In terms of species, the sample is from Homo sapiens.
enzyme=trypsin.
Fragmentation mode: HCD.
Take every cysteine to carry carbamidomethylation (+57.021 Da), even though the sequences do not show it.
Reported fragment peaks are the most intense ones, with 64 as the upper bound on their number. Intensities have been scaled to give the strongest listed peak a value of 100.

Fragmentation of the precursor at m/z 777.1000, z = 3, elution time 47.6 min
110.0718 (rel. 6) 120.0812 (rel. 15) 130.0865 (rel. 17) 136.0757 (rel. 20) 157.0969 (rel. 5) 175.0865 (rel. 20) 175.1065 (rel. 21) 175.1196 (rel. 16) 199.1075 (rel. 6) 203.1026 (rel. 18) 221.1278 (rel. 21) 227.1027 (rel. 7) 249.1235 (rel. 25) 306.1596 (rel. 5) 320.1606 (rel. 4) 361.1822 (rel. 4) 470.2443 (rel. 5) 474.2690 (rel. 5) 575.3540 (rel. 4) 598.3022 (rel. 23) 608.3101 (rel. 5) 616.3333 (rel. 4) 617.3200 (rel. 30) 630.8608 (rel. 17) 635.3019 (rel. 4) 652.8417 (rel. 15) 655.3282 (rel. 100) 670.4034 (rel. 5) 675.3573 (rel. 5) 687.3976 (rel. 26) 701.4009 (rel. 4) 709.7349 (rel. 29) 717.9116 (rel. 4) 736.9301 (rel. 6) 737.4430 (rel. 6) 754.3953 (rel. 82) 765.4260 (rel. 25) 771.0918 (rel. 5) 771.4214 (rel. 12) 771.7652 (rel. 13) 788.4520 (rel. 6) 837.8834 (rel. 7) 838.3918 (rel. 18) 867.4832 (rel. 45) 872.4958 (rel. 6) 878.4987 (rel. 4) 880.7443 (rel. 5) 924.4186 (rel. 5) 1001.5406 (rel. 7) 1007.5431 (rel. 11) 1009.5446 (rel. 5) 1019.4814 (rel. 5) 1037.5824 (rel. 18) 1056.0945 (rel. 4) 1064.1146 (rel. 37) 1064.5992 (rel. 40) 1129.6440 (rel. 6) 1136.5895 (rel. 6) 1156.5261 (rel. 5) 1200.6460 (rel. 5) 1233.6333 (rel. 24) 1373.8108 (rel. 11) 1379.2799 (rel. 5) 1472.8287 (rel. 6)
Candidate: TTPGFRLVEKYGLLVGGAASHR (99%)
Precursor mass error: +3.4 ppm
Share of listed intensity explained: 54%
From protein: Nicotinate-nucleotide pyrophosphorylase [carboxylating] (QPRT, Q15274)
Residues: 140-161
Protein's organism: Homo sapiens
Neutral mass: 2328.278 Da
Order not fixed by the main ion series: P3-V8, G17-A18, A19-S20
Interpreted peaks:
110.0718 (rel. 6) [immonium H] 120.0812 (rel. 15) [immonium F] 130.0865 (rel. 17) [?] 136.0757 (rel. 20) [immonium Y] 157.0969 (rel. 5) [internal VG] 175.0865 (rel. 20) [?] 175.1065 (rel. 21) [a2] 175.1196 (rel. 16) [y1] 199.1075 (rel. 6) [internal TP] 203.1026 (rel. 18) [b2] 221.1278 (rel. 21) [?] 227.1027 (rel. 7) [?] 249.1235 (rel. 25) [?] 306.1596 (rel. 5) [?] 320.1606 (rel. 4) [?] 361.1822 (rel. 4) [?] 470.2443 (rel. 5) [y4] 474.2690 (rel. 5) [?] 575.3540 (rel. 4) [?] 598.3022 (rel. 23) [y6] 608.3101 (rel. 5) [?] 616.3333 (rel. 4) [?] 617.3200 (rel. 30) [?] 630.8608 (rel. 17) [?] 635.3019 (rel. 4) [?] 652.8417 (rel. 15) [?] 655.3282 (rel. 100) [y7] 670.4034 (rel. 5) [internal PGFRLV] 675.3573 (rel. 5) [b12(2+)] 687.3976 (rel. 26) [?] 701.4009 (rel. 4) [?] 709.7349 (rel. 29) [y20(3+)] 717.9116 (rel. 4) [?] 736.9301 (rel. 6) [?] 737.4430 (rel. 6) [?] 754.3953 (rel. 82) [y8] 765.4260 (rel. 25) [?] 771.0918 (rel. 5) [parent-H2O(3+)] 771.4214 (rel. 12) [parent-NH3(3+)] 771.7652 (rel. 13) [?] 788.4520 (rel. 6) [b14(2+)] 837.8834 (rel. 7) [?] 838.3918 (rel. 18) [?] 867.4832 (rel. 45) [y9] 872.4958 (rel. 6) [b8] 878.4987 (rel. 4) [?] 880.7443 (rel. 5) [?] 924.4186 (rel. 5) [?] 1001.5406 (rel. 7) [b9] 1007.5431 (rel. 11) [?] 1009.5446 (rel. 5) [b20(2+)] 1019.4814 (rel. 5) [?] 1037.5824 (rel. 18) [y11] 1056.0945 (rel. 4) [?] 1064.1146 (rel. 37) [y20(2+)] 1064.5992 (rel. 40) [?] 1129.6440 (rel. 6) [b10] 1136.5895 (rel. 6) [?] 1156.5261 (rel. 5) [?] 1200.6460 (rel. 5) [y12] 1233.6333 (rel. 24) [?] 1373.8108 (rel. 11) [?] 1379.2799 (rel. 5) [?] 1472.8287 (rel. 6) [?]